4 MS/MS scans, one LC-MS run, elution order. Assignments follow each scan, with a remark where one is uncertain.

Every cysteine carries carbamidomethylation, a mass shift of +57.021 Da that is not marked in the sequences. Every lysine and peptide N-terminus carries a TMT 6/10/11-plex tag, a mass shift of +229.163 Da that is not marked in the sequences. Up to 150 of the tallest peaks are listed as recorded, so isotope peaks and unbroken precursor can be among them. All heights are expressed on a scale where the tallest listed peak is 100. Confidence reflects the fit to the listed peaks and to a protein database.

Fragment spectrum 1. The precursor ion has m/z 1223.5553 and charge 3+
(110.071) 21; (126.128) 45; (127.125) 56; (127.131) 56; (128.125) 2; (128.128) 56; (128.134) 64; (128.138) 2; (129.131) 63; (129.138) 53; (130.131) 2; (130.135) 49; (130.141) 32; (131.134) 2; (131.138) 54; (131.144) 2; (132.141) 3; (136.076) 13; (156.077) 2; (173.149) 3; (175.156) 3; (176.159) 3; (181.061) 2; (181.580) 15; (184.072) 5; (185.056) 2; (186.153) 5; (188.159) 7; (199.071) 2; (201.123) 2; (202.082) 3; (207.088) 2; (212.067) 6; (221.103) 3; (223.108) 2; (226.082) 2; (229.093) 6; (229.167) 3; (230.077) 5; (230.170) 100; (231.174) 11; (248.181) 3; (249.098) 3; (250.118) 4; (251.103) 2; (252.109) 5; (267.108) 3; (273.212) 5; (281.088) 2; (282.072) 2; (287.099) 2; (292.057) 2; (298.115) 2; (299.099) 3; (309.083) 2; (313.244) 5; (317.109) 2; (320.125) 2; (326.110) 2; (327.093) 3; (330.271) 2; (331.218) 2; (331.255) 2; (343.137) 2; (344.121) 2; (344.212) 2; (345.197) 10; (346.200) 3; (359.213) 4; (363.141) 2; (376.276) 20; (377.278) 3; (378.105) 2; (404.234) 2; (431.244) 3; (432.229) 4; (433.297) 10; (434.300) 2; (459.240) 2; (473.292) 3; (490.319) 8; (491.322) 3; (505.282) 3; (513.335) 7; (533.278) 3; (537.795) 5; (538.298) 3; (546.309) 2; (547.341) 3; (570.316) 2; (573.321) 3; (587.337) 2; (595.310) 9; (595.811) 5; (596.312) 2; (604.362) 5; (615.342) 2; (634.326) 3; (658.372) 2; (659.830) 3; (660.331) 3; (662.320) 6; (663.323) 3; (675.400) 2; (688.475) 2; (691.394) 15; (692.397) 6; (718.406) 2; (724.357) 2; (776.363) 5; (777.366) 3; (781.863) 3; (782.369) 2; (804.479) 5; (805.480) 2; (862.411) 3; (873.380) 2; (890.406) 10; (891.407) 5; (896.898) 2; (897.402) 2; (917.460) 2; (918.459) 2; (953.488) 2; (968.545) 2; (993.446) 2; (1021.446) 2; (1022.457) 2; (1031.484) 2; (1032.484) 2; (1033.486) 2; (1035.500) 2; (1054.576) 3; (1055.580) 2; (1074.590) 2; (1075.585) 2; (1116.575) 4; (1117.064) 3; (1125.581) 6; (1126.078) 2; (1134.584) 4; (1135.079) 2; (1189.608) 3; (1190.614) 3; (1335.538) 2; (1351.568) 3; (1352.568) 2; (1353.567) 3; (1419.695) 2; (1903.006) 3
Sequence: EKENDDEEDN[Deamidated]DNNNNNSYSYISNNK as its M+2 isotope, low; EKENDDEEDNDN[Deamidated]NNNNSYSYISNNK as its M+2 isotope, very low; EKENDDEEDNDNNN[Deamidated]NNSYSYISNNK as its M+2 isotope, very low; EKENDDEEDNDNN[Deamidated]NNNSYSYISNNK as its M+2 isotope, very low
Assigned peaks under the best match: 230.170 = intact tag; 128.134 = reporter; 129.131 = reporter; 127.125 = reporter; 127.131 = reporter; 128.128 = reporter; 131.138 = reporter; 129.138 = reporter; 130.135 = reporter; 126.128 = reporter; 130.141 = reporter; 376.276 = y1; 691.394 = y4; 136.076 = imm. Y; 231.174 = intact tag isotope; 595.310 = b6^2; 490.319 = y2; 692.397 = y4 isotope; 537.795 = b5^2; 604.362 = y3; 595.811 = b6^2 isotope; 804.479 = y5; 359.213 = b1; 491.322 = y2 isotope; 377.278 = y1 isotope; 538.298 = b5^2 isotope; 660.331 = b7^2 isotope; 1189.608 = b6; 132.141 = reporter isotope; 1190.614 = b6 isotope; 1054.576 = y7; 473.292 = y2-NH3; 659.830 = b7^2; 781.863 = b9^2; 1075.585 = b5 isotope; 1055.580 = y7 isotope; 1074.590 = b5; 587.337 = y3-NH3; 782.369 = b9^2 isotope; 688.475 = a2; 596.312 = b6^2 2nd isotope; 896.898 = b11^2; 343.137 = NNN internal; 131.144 = reporter; 805.480 = y5 isotope; 331.218 = a1; 131.134 = reporter; 897.402 = b11^2 isotope; 128.125 = reporter; 128.138 = reporter; 344.121 = DNN internal; 724.357 = b8^2; 130.131 = reporter

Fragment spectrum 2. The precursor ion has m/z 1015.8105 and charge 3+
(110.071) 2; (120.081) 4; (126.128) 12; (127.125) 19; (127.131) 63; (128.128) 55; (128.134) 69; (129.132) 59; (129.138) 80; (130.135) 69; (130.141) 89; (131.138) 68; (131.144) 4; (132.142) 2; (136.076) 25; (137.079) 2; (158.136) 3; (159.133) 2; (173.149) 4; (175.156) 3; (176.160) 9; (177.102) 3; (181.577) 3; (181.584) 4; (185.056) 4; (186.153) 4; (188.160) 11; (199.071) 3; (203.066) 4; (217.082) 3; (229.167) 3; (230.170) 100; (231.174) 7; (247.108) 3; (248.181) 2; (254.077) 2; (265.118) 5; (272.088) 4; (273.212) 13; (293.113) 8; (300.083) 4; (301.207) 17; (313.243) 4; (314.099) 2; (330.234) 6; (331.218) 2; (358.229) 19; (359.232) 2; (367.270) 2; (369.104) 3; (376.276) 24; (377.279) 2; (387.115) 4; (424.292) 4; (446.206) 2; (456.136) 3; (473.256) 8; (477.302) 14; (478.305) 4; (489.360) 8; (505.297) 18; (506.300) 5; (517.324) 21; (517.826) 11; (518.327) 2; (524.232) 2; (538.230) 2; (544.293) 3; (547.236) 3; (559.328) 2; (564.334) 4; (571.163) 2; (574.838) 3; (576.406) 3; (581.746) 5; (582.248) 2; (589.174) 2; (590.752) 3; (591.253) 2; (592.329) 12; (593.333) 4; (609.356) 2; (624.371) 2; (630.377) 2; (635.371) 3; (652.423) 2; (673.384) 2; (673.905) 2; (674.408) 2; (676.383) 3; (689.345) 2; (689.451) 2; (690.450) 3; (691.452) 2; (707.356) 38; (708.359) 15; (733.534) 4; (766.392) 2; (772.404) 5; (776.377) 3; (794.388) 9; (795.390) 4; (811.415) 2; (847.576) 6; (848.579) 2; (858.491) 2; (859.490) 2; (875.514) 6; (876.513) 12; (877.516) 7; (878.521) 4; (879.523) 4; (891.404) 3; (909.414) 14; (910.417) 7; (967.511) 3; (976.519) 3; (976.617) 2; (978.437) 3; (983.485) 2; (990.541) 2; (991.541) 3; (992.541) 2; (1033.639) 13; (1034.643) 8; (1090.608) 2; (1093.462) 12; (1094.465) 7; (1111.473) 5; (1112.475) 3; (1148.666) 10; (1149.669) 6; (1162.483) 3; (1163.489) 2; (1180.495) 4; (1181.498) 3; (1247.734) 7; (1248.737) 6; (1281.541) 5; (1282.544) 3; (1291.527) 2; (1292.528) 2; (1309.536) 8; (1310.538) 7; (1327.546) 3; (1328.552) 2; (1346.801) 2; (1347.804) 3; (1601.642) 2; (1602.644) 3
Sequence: AGFSDSDSDS[Phospho]EYEVVDGENKK, moderate; AGFSDSDS[Phospho]DSEYEVVDGENKK, very low; AGFSDSDSDSEY[Phospho]EVVDGENKK, very low
The peaks do not settle the modification site.
Protein: Rhoptry neck protein 2 (PF3D7_1452000, Q8IKV6)
Assigned peaks under the best match: 230.170 = intact tag; 130.141 = reporter; 129.138 = reporter; 130.135 = reporter; 128.134 = reporter; 131.138 = reporter; 127.131 = reporter; 129.132 = reporter; 128.128 = reporter; 707.356 = b5; 136.076 = imm. Y; 376.276 = y1; 517.324 = y5^2; 127.125 = reporter; 358.229 = b2; 505.297 = b3; 301.207 = b1; 708.359 = b5 isotope; 477.302 = a3; 909.414 = b7; 1033.639 = y5; 273.212 = a1; 126.128 = reporter; 592.329 = b4; 1093.462 = b9-H2O; 517.826 = y5^2 isotope; 1148.666 = y6; 794.388 = b6; 1309.536 = b11-H3PO4; 1034.643 = y5 isotope; 293.113 = EY internal; 1094.465 = b9-H2O isotope; 1247.734 = y7; 231.174 = intact tag isotope; 910.417 = b7 isotope; 1310.538 = b11-H3PO4 isotope; 847.576 = y3; 1149.669 = y6 isotope; 1248.737 = y7 isotope; 330.234 = a2; 1111.473 = b9; 265.118 = EY-CO internal; 506.300 = b3 isotope; 424.292 = y3^2; 478.305 = a3 isotope; 120.081 = imm. F; 795.390 = b6 isotope; 564.334 = a4; 203.066 = SD internal; 131.144 = reporter; 733.534 = y2; 1180.495 = b10-H3PO4; 593.333 = b4 isotope; 185.056 = SD-H2O internal; 891.404 = b7-H2O; 978.437 = b8-H2O; 1181.498 = b10-H3PO4 isotope; 1347.804 = y8 isotope; 1112.475 = b9 isotope; 574.838 = y6^2; 1602.644 = b13-H3PO4 isotope; 776.377 = b6-H2O; 1346.801 = y8; 518.327 = y5^2 2nd isotope; 674.408 = y8^2 isotope; 673.905 = y8^2; 359.232 = b2 isotope; 1601.642 = b13-H3PO4; 766.392 = a6; 624.371 = y7^2; 848.579 = y3 isotope; 689.345 = b5-H2O; 377.279 = y1 isotope; 132.142 = reporter isotope; 137.079 = imm. Y isotope; 976.617 = y4; 367.270 = y2^2

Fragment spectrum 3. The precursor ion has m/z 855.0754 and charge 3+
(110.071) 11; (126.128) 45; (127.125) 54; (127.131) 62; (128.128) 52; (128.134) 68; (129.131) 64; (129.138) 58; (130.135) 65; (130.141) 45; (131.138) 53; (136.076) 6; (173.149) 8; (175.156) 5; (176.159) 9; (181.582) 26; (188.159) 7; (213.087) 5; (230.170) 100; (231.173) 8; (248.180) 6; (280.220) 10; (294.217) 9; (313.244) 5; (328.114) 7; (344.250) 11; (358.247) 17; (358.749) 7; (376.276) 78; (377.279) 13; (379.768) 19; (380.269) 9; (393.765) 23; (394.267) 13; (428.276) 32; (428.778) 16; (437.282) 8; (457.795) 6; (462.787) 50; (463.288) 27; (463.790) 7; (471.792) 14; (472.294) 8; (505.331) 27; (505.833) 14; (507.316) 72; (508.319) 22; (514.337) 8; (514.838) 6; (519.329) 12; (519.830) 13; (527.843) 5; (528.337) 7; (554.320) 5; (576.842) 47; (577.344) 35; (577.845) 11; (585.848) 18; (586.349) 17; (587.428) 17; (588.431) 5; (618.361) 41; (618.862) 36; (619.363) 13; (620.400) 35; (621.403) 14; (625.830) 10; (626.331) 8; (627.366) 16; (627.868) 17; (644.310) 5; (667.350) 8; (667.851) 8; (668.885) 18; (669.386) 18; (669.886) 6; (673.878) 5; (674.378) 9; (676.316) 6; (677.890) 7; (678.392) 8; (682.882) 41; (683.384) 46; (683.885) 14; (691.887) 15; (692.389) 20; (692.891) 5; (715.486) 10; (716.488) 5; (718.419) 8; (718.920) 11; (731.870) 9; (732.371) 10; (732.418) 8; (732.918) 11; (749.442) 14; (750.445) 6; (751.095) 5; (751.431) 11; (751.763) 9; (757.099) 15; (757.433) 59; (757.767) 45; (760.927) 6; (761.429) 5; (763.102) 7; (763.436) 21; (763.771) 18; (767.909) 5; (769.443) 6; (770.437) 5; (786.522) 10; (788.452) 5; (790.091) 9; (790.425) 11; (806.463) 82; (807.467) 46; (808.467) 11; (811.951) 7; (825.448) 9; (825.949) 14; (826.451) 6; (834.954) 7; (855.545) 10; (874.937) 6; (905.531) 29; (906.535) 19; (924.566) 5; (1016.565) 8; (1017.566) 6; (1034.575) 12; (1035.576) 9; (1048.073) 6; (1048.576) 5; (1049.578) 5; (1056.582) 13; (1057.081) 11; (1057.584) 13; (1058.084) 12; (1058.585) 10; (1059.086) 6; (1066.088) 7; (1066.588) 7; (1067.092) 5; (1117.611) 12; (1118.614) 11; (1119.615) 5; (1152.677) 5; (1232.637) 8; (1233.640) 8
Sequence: KQAS[Phospho]S[Phospho]IDT[Phospho]EVGEIMK, moderate
Assigned peaks: 230.170 = intact tag; 806.463 = y5; 376.276 = y1; 507.316 = y2; 128.134 = reporter; 130.135 = reporter; 129.131 = reporter; 127.131 = reporter; 129.138 = reporter; 127.125 = reporter; 131.138 = reporter; 128.128 = reporter; 807.467 = y5 isotope; 126.128 = reporter; 130.141 = reporter; 620.400 = y3; 428.276 = b4-H3PO4^2; 905.531 = y6; 393.765 = b3^2; 508.319 = y2 isotope; 906.535 = y6 isotope; 358.247 = b2^2; 587.428 = b1; 428.778 = b4-H3PO4^2 isotope; 621.403 = y3 isotope; 749.442 = y4; 377.279 = y1 isotope; 394.267 = b3^2 isotope; 1034.575 = y7; 1117.611 = y8-H3PO4; 1118.614 = y8-H3PO4 isotope; 808.467 = y5 2nd isotope; 715.486 = b2; 786.522 = b3; 625.830 = b7-H3PO4^2; 294.217 = b1^2; 1035.576 = y7 isotope; 231.173 = intact tag isotope; 626.331 = b7-H3PO4^2 isotope; 732.418 = y4-NH3; 1233.640 = y9-H3PO4 isotope; 1016.565 = y7-H2O; 1232.637 = y9-H3PO4; 358.749 = b2^2 isotope; 750.445 = y4 isotope; 1017.566 = y7-H2O isotope; 716.488 = b2 isotope; 1119.615 = y8-H3PO4 2nd isotope; 788.452 = y5-H2O; 588.431 = b1 isotope

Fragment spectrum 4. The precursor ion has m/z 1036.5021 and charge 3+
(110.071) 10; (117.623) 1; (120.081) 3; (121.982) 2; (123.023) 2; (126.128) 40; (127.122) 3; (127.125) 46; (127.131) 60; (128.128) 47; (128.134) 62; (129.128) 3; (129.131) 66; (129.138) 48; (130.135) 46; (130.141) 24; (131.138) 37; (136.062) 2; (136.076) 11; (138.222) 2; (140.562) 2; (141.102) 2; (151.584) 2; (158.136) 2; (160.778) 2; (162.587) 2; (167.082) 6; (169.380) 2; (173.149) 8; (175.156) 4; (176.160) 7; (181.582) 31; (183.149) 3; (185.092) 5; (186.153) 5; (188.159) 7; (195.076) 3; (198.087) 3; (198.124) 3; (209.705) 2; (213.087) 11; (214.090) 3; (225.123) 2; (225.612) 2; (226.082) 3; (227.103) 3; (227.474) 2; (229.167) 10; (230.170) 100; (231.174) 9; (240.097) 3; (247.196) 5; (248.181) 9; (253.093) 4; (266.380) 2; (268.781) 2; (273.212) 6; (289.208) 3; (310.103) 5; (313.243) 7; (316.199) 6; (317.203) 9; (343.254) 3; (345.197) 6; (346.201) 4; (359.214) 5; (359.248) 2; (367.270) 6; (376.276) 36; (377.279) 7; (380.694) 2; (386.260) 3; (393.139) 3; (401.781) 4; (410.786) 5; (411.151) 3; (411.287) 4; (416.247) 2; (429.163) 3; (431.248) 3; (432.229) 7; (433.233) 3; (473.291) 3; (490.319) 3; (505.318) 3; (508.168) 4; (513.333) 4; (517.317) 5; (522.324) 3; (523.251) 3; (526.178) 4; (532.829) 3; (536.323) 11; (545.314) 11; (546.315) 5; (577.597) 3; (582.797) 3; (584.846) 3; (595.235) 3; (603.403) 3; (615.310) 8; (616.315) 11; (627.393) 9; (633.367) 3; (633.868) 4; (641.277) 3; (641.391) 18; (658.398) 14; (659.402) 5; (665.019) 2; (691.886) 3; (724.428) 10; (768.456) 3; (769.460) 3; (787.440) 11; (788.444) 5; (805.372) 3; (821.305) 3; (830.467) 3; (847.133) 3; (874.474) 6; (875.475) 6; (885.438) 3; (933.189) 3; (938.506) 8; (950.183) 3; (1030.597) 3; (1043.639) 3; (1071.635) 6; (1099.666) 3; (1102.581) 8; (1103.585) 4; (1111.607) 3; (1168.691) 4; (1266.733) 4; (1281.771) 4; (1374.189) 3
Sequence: DSLLESIDM[Oxidation]S[Phospho]VLDSNFDS[Phospho]KK as its M+1 isotope, low; DSLLESIDM[Oxidation]S[Phospho]VLDS[Phospho]NFDSKK as its M+1 isotope, very low; DSILESIDM[Oxidation]S[Phospho]VLDS[Phospho]NFDSKK as its M+1 isotope, very low; DSLLESIDM[Oxidation]SVLDS[Phospho]NFDS[Phospho]KK as its M+1 isotope, very low
Assigned peaks under the best match: 230.170 = intact tag; 129.131 = reporter; 128.134 = reporter; 127.131 = reporter; 129.138 = reporter; 128.128 = reporter; 130.135 = reporter; 127.125 = reporter; 126.128 = reporter; 131.138 = reporter; 376.276 = y1; 130.141 = reporter; 658.398 = b4; 545.314 = b3; 787.440 = b5; 317.203 = a1; 231.174 = intact tag isotope; 1102.581 = b8; 432.229 = b2; 377.279 = y1 isotope; 874.474 = b6; 367.270 = y2^2; 345.197 = b1; 875.475 = b6 isotope; 788.444 = b5 isotope; 517.317 = a3; 659.402 = b4 isotope; 546.315 = b3 isotope; 401.781 = y3-H3PO4^2; 633.868 = y7-H3PO4^2 isotope; 1103.585 = b8 isotope; 129.128 = reporter; 532.829 = y5-H3PO4^2; 433.233 = b2 isotope; 127.122 = reporter; 633.367 = y7-H3PO4^2; 120.081 = imm. F; 359.248 = y1-NH3

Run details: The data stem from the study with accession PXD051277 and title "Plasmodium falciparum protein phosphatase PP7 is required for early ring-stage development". Taxon: Plasmodium falciparum 3D7. Recorded for this sample: strain: 3D7 DiCre PP7-HA:loxP; material: schizonts (saponin-lysed parasite pellet); medium: RPMI 1640 with Albumax II in human erythrocytes; extract: SMOAC phosphopeptide enrichment, basic reversed-phase fractionation; tmt channels: vehicle (DMSO) vs rapamycin-induced PP7 disruption, 5 each; fraction: fraction 4. The proteins were cleaved with trypsin. Acquisition details: instrument Orbitrap Eclipse, fragmentation HCD.